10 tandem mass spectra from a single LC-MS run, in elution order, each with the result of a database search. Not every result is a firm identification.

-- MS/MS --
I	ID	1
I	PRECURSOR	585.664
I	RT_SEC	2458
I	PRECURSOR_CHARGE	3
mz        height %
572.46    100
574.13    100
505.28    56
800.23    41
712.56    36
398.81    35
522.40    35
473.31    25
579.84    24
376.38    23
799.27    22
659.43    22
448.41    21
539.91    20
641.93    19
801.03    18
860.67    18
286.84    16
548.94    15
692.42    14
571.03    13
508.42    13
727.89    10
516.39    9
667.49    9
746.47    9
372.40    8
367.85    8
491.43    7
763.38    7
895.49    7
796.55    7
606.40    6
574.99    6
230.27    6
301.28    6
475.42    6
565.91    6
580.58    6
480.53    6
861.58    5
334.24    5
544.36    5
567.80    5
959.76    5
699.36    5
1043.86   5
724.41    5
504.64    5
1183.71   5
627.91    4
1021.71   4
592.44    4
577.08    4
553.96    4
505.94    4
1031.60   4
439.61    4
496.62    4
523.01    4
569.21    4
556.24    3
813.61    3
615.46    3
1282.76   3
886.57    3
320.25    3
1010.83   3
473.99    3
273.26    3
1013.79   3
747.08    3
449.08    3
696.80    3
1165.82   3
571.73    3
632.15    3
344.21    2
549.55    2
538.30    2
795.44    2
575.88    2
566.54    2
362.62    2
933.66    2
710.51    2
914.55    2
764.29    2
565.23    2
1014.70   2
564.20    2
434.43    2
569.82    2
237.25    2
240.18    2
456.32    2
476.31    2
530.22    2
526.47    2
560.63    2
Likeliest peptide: [TMT6plex]-AAPSPAPAEPAAPK[TMT6plex], carrying a sodium ion in place of a proton (+21.982 Da) at an undetermined site
Match confidence: low, 40%
Other possibilities: -
Peak labels: 301.28 (b1); 372.40 (b2); 376.38 (y1); 473.31 (y2); 516.39 (y8^2); 522.40 (b9^2); 544.36 (y3); 571.03 (b10^2); 579.84 (prec-H2O^3); 606.40 (b11^2); 615.46 (y4); 641.93 (b12^2); 692.42 (y12^2); 712.56 (y5); 724.41 (b6); 727.89 (y13^2); 1031.60 (y8); 1282.76 (b12)

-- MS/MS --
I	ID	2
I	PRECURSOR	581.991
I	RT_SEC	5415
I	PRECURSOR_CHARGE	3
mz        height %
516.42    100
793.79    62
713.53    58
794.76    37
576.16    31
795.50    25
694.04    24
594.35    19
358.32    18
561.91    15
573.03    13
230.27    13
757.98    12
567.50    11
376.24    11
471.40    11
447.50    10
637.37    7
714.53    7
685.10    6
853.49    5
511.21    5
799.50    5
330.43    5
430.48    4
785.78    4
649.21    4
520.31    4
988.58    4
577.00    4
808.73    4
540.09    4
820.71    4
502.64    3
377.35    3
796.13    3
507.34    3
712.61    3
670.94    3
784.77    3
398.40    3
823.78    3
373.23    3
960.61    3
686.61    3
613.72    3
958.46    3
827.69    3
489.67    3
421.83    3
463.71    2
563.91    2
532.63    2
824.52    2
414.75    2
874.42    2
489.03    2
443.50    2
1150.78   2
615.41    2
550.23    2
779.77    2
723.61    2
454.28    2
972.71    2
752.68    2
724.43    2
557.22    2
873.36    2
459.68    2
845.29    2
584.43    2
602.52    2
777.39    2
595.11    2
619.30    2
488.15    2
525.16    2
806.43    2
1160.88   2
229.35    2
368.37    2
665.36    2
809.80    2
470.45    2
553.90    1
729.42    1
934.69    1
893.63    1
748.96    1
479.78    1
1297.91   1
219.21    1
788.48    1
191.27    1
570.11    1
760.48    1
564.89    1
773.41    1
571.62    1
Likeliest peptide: [TMT6plex]-QLIEATNEFAK[TMT6plex] with a sodium ion in place of a proton (+21.982 Da); the site is not settled
Match confidence: fairly high, 90%
Other possibilities: -
Protein's organism: Mus musculus
Peak labels: 358.32 (b1); 376.24 (y1); 377.35 (y1 isotope); 447.50 (y2); 471.40 (b2); 516.42 (y7^2); 594.35 (y3); 637.37 (y9^2); 694.04 (y10^2); 713.53 (b4); 714.53 (b4 isotope); 960.61 (y6); 1150.78 (b8)

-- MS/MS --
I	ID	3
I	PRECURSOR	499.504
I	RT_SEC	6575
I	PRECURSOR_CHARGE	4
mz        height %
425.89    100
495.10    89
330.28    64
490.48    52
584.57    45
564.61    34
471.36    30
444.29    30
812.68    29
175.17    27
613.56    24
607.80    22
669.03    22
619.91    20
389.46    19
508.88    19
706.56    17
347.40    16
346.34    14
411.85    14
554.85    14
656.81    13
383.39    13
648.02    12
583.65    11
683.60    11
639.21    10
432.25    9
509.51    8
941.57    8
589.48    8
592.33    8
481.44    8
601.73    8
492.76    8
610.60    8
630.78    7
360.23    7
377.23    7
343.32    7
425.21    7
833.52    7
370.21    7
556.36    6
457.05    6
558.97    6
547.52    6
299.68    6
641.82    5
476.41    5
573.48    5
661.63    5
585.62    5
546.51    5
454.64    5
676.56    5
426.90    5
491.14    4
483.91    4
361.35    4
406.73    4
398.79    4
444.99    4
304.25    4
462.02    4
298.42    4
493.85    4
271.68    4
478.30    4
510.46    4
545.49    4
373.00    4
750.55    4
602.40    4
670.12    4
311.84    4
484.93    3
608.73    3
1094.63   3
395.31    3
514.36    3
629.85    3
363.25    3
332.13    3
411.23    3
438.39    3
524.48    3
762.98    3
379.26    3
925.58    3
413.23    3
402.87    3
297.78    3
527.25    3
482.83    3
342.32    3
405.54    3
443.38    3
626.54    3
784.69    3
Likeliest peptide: [TMT6plex]-IQLVEEELDRAQER, carrying a calcium ion in place of two protons (+37.947 Da) at an undetermined site
Match confidence: fairly high, 90%
Other possibilities: -
Peak labels: 175.17 (y1); 304.25 (y2); 330.28 (y5^2); 343.32 (b1); 432.25 (y3); 471.36 (b2); 495.10 (prec-H2O^4); 583.65 (b8-H2O^2 or y9-H2O^2); 584.57 (b3); 585.62 (b3 isotope); 648.02 (y10-H2O^2); 656.81 (y10^2); 669.03 (b9^2); 683.60 (b4); 706.56 (y11^2); 812.68 (b5); 925.58 (y7); 941.57 (b6)

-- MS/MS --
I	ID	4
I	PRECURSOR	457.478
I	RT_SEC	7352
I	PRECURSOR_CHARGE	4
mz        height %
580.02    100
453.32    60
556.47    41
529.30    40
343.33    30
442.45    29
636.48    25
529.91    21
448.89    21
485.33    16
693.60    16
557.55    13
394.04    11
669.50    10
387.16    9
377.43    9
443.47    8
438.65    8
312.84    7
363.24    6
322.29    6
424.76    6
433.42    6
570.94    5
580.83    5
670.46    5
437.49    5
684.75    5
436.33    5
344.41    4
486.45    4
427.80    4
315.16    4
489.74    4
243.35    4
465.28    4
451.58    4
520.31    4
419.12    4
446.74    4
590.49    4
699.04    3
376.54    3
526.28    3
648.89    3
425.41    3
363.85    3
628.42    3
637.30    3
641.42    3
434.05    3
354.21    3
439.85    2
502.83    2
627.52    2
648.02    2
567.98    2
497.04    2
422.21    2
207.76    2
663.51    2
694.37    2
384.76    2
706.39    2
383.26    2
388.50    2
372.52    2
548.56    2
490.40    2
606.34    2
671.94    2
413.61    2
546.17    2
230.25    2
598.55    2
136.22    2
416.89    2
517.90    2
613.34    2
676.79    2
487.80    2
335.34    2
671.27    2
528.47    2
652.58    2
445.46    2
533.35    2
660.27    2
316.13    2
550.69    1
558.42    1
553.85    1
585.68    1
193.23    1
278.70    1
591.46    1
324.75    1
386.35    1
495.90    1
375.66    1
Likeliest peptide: [TMT6plex]-IVNLTENAGYYFR with a calcium ion in place of two protons (+37.947 Da) (unlocalised)
Match confidence: fairly high, 90%
Other possibilities: -
Protein's organism: Mus musculus
Peak labels: 322.29 (y2); 343.33 (b1); 442.45 (b2); 443.47 (b2 isotope); 453.32 (prec-H2O^4); 485.33 (y3); 486.45 (y3 isotope); 529.30 (y8^2); 556.47 (b3); 557.55 (b3 isotope); 580.02 (y9^2); 636.48 (y10^2); 669.50 (b4); 670.46 (b4 isotope); 693.60 (y11^2)

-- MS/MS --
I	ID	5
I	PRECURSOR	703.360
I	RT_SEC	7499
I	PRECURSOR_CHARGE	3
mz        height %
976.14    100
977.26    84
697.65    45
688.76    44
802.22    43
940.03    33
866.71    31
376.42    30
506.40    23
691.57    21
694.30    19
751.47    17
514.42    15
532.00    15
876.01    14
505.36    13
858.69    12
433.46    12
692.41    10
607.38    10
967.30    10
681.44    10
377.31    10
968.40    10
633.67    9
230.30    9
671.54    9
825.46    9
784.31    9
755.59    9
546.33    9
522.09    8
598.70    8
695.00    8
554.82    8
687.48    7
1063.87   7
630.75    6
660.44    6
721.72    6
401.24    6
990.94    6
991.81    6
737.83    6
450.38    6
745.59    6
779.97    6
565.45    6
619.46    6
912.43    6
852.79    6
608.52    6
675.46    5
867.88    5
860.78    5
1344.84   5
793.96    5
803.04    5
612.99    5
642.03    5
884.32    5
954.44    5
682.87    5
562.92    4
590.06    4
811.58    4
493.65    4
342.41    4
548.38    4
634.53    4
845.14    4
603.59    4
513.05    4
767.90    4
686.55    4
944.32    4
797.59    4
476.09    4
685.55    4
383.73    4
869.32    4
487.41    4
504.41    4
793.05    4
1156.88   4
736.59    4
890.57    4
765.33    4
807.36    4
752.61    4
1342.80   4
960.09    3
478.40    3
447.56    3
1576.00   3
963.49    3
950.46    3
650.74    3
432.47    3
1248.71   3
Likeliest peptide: [TMT6plex]-FETPGVMQFSVEEK[TMT6plex] and a sodium ion in place of a proton (+21.982 Da), position not fixed by the fragments
Match confidence: fairly high, 90%
Other possibilities: -
Protein's organism: Mus musculus
Peak labels: 376.42 (y1); 478.40 (a2); 505.36 (y2); 506.40 (b2); 607.38 (b3); 608.52 (b3 isotope); 633.67 (b9^2); 697.65 (prec-H2O^3); 751.47 (y11^2); 755.59 (y4); 802.22 (y12^2); 825.46 (y5-NH3); 866.71 (y13^2)

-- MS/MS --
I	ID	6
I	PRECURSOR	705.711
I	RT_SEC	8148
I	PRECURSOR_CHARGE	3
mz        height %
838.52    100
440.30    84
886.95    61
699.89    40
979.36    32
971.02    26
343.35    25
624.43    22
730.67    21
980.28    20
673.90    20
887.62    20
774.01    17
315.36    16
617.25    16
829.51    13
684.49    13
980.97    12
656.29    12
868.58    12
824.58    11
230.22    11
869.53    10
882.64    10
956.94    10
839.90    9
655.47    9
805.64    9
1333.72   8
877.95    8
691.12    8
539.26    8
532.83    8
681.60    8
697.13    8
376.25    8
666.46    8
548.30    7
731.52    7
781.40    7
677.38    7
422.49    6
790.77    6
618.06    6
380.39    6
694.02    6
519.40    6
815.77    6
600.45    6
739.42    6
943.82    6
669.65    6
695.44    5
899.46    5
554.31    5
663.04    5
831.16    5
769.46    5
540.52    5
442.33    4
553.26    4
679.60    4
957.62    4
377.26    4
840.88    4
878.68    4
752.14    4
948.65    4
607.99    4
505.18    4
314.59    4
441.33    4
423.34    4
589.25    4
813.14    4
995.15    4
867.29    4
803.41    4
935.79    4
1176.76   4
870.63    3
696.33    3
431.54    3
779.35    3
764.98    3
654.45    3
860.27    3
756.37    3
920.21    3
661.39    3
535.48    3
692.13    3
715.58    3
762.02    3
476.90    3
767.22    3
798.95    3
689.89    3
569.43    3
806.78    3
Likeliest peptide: unknown

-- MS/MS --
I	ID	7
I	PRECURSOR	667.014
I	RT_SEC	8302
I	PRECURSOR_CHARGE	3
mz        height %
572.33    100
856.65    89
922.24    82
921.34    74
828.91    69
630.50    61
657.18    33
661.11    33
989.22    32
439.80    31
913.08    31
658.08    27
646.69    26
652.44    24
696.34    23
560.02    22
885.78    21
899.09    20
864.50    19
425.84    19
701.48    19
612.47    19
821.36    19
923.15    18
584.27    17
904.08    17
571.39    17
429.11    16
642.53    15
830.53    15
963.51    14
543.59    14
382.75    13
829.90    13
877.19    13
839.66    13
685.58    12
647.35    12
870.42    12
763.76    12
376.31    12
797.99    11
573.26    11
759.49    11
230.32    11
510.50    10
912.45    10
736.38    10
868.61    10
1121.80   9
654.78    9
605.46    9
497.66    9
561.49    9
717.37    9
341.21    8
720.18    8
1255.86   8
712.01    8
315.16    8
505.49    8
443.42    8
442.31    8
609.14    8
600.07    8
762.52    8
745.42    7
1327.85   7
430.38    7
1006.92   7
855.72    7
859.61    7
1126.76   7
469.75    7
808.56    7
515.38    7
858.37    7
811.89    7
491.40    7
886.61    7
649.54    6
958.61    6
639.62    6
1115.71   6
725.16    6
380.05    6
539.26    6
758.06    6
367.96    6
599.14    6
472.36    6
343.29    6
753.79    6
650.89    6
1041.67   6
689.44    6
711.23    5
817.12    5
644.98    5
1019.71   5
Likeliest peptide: [TMT6plex]-ISLSPEYVYSVSTFR plus a sodium ion in place of a proton (+21.982 Da), site not determined
Match confidence: fairly high, 90%
Other possibilities: -
Protein's organism: Mus musculus
Peak labels: 343.29 (b1); 439.80 (b6^2); 510.50 (y4); 515.38 (a3); 561.49 (y9^2); 612.47 (b4-H2O); 630.50 (b4); 652.44 (b9^2); 661.11 (prec-H2O^3); 685.58 (y11^2); 696.34 (y6); 736.38 (b11-H2O^2); 745.42 (b11^2); 828.91 (y14^2); 830.53 (b13-H2O^2); 839.66 (b13^2); 859.61 (y7); 904.08 (b14-H2O^2); 913.08 (b14^2); 958.61 (y8); 1041.67 (b7)

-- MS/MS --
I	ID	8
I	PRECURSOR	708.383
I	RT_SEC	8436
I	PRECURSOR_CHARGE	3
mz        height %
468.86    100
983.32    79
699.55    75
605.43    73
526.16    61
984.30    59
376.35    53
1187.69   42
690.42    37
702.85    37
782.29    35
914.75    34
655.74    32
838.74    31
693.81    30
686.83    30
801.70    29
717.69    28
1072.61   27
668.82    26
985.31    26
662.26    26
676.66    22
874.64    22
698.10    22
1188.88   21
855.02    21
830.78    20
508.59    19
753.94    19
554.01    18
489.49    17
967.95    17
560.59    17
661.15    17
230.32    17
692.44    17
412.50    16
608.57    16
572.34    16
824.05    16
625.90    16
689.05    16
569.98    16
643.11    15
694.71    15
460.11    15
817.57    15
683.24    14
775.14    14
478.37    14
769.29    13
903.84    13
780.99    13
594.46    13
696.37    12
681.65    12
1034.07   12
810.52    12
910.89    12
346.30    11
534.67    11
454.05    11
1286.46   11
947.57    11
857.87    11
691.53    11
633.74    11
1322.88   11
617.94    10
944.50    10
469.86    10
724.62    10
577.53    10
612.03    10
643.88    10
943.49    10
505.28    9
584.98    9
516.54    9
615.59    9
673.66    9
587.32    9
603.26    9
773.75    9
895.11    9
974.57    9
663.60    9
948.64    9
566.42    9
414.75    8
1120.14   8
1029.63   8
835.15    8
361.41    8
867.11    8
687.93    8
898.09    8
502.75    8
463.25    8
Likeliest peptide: [TMT6plex]-MESLPLGDDLPSLQK[TMT6plex] plus a sodium ion in place of a proton (+21.982 Da), site not determined
Match confidence: fairly high, 90%
Other possibilities: -
Protein's organism: Mus musculus
Peak labels: 376.35 (y1); 526.16 (y7^2); 605.43 (b9^2); 690.42 (b4); 691.53 (b4 isotope); 717.69 (y11^2); 753.94 (b12^2); 801.70 (y5 or b13-H2O^2); 810.52 (b13^2); 817.57 (y13^2); 874.64 (b14^2); 914.75 (y6); 1072.61 (b8)

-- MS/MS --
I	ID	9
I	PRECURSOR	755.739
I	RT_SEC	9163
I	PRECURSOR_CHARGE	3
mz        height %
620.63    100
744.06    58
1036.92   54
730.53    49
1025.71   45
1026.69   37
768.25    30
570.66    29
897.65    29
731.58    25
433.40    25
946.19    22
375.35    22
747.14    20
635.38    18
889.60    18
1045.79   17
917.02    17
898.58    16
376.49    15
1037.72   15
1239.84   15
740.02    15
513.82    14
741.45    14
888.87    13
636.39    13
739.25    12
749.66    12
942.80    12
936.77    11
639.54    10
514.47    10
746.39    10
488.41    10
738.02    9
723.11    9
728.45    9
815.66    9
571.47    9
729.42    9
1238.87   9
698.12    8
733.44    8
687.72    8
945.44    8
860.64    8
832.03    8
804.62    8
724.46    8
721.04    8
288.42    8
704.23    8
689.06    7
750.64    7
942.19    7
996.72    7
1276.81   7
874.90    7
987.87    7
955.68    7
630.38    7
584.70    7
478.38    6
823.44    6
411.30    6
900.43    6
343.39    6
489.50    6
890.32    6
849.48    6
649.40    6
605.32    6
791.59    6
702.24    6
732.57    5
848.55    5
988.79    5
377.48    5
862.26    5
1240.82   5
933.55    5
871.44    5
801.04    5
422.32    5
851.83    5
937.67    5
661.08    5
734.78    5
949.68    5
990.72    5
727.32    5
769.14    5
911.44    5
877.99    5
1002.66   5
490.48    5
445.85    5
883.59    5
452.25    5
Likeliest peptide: [TMT6plex]-IAGVC[Carbamidomethyl]PQANVQFDFLTVR isolated at M+1
Match confidence: high, 99%
Other possibilities: -
Formula: C99[13C]4H163N26[15N]O28S; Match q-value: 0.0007; Protein's organism: Mus musculus; Stretches of unproven order: A2-C5, P6-Q7, N9-V10, F12-D13, T16-V17
Peak labels: 343.39 (b1); 375.35 (y3); 488.41 (y4); 570.66 (b4 or b9^2); 620.63 (b10^2); 635.38 (y5); 730.53 (b5); 731.58 (b5 isotope); 768.25 (y13^2); 815.66 (b13^2); 897.65 (y7); 898.58 (y7 isotope); 936.77 (b15-H2O^2); 955.68 (b7); 1025.71 (y8); 1036.92 (b17-H2O^2); 1045.79 (b17^2); 1238.87 (y10); 1239.84 (b10); 1240.82 (b10 isotope)

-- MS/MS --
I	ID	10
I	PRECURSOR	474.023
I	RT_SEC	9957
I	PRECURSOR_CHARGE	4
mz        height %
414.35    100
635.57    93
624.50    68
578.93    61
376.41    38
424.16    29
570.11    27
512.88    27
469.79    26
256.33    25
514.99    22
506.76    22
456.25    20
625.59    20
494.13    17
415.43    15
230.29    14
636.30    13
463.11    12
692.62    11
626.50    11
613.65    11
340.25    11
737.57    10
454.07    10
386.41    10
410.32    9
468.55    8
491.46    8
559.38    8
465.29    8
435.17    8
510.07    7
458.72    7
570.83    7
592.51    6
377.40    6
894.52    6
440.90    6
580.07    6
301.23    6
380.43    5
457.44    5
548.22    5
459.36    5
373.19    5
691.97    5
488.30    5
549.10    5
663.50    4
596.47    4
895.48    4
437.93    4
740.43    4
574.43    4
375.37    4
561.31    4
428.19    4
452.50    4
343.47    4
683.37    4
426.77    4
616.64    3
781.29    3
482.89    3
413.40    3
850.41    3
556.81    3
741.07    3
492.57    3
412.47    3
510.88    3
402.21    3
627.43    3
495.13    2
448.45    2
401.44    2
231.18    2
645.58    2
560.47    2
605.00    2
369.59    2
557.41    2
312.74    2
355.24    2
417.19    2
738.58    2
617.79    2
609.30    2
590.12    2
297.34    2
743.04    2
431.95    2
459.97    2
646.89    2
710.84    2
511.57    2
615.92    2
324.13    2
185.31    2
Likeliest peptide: [TMT6plex]-ALIPLALEGTDVGK[TMT6plex] and a calcium ion in place of two protons (+37.947 Da), position not fixed by the fragments
Match confidence: fairly high, 85%
Other possibilities: -
Protein's organism: Mus musculus
Peak labels: 301.23 (b1); 376.41 (y1); 377.40 (y1 isotope); 386.41 (a2); 414.35 (b2); 415.43 (b2 isotope); 469.79 (prec-H2O^4); 578.93 (y9^2); 624.50 (b4); 625.59 (b4 isotope); 635.57 (y10^2); 737.57 (b5); 738.58 (b5 isotope)

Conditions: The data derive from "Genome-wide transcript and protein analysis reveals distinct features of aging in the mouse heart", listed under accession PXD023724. The biological material was derived from Mus musculus. Cross-sectional aging study of hearts from genetically diverse Diversity Outbred mice at 6, 12 and 18 months of age, combining transcriptome and TMT proteome data to find age-related changes and genetic loci modulating them. Ten mice of mixed age and sex were labelled per TMT 10-plex batch, and each batch was fractionated. Whole hearts lysed in SDS buffer, reduced/alkylated, methanol/chloroform precipitated, Lys-C/trypsin digested, TMT 10-plex labelled, basic reversed-phase fractionated into 24 fractions, LC-MS/MS on Orbitrap Fusion. Sample conditions: strain: Diversity Outbred; material: heart; mixed in run: 10 mice of ages 6, 12 and 18 months, both sexes. Digest: trypsin. Data were collected with CID fragmentation on Orbitrap Fusion. Fragment masses are of low resolution, good to about 0.5 m/z.